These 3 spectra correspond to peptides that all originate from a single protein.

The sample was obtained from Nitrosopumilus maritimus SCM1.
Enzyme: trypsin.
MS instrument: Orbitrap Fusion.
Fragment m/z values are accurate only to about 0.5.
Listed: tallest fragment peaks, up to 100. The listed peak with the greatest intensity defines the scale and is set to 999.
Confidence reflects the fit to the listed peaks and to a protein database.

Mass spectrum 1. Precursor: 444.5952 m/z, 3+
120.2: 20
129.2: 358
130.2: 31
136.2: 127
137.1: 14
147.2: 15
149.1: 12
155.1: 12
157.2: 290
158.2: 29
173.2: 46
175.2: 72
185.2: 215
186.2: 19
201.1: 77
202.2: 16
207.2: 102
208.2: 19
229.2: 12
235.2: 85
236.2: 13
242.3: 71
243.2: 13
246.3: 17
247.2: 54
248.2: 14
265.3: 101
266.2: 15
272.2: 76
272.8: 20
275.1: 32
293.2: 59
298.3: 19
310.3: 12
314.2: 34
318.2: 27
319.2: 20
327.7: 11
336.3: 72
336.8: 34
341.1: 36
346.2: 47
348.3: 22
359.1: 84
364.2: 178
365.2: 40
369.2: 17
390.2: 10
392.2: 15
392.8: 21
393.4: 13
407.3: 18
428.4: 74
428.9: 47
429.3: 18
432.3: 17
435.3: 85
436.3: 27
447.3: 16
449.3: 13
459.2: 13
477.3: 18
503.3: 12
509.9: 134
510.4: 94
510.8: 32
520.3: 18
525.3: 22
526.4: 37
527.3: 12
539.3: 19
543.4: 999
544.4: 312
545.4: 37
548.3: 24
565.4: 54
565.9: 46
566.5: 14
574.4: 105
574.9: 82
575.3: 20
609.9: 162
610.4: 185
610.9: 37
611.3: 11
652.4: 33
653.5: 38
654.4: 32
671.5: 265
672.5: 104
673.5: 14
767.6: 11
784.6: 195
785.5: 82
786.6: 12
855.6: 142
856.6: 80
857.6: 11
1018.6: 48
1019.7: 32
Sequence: LAEYALKPSIAR (very high)
What each peak is: Imm-Y 136.2, a2 or y1-H2O 157.2, y1 175.2, b2 185.2, y5²⁺ 272.2, b3 314.2, y6²⁺ 336.3, y7²⁺ 392.8, y9²⁺ 509.9, y5-H2O 525.3, y5-NH3 526.4, y5-NH3 13C 527.3, y5 543.4, y5 13C 544.4, b5 548.3, y10-H2O²⁺ 565.4, y10²⁺ 574.4, y11²⁺ 609.9, y6-H2O 653.5, y6 671.5, y6 13C 672.5, y7 784.6, y7 13C 785.5, y8 855.6, y8 13C 856.6, y9 1018.6, y9 13C 1019.7

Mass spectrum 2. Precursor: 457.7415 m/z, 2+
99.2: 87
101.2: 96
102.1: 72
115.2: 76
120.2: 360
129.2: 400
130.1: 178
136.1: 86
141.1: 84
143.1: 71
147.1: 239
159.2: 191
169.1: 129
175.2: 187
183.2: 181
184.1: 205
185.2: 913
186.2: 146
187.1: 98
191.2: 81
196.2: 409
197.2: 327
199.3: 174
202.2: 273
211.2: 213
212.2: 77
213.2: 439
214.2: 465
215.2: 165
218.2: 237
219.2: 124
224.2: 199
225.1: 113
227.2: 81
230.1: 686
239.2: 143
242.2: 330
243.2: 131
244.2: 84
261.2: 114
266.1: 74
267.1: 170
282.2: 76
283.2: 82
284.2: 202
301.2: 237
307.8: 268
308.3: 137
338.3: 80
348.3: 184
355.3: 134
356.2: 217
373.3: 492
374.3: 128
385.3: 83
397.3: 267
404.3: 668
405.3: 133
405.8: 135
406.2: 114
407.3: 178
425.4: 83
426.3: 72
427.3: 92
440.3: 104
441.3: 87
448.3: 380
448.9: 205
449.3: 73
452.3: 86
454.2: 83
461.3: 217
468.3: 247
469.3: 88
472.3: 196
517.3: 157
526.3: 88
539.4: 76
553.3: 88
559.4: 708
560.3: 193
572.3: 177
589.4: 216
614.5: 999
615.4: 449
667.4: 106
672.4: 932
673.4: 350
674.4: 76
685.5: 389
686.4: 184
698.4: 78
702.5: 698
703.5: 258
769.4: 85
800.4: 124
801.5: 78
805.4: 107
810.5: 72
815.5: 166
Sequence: NDAPIWAK (very high)
What each peak is: y1-H2O 129.2, y1 147.1, Imm-W 159.2, a2 202.2, b2-NH3 213.2, y2 218.2, b2 230.1, b3-H2O 283.2, b3-NH3 284.2, b3 301.2, y5²⁺ 307.8, y3 404.3, y3 13C 405.3, precursor-H2O²⁺ 448.9, y4 517.3, y5 614.5, y5 13C 615.4, y6 685.5, y6 13C 686.4, y7 800.4, y7 13C 801.5

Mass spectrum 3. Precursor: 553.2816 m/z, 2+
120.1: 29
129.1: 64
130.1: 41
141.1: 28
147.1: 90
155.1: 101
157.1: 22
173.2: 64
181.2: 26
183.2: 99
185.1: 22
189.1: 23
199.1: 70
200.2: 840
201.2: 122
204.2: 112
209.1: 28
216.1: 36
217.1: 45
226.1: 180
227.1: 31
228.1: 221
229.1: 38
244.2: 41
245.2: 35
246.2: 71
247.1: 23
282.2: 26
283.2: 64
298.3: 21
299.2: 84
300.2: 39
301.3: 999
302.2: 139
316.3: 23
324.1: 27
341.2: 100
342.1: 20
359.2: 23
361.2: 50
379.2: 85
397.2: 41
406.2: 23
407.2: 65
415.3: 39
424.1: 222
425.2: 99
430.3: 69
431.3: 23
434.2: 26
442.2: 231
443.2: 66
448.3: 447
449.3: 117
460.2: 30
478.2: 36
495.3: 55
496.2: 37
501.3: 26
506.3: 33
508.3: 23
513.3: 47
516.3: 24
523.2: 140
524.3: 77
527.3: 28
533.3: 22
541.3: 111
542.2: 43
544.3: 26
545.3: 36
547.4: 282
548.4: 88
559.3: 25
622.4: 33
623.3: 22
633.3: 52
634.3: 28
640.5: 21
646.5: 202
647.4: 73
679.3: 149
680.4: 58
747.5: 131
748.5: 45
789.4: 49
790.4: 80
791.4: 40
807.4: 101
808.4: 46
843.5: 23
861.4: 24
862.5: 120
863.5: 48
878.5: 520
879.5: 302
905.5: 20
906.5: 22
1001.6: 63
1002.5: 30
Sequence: ENDTVVFPGK (very high)
What each peak is: Imm-F 120.1, y1-H2O 129.1, y1 147.1, y2 204.2, a2 216.1, b2-H2O 226.1, b2 244.2, y3-H2O 283.2, y3 301.3, b3-H2O 341.2, b3 359.2, y4-H2O 430.3, b4-H2O 442.2, y4 448.3, y4 13C 449.3, b4 460.2, b5-H2O 541.3, y5 547.4, y5 13C 548.4, b5 559.3, y6 646.5, y6 13C 647.4, y7 747.5, y7 13C 748.5, y8 862.5, y8 13C 863.5

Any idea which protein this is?
Large ribosomal subunit protein eL18 (rpl18e, A9A5C4).

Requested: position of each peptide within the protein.
NDAPIWAK (20-27), LAEYALKPSIAR (28-39), ENDTVVFPGK (53-62).

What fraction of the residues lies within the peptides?
Out of 115 residues, 30; that is 26%.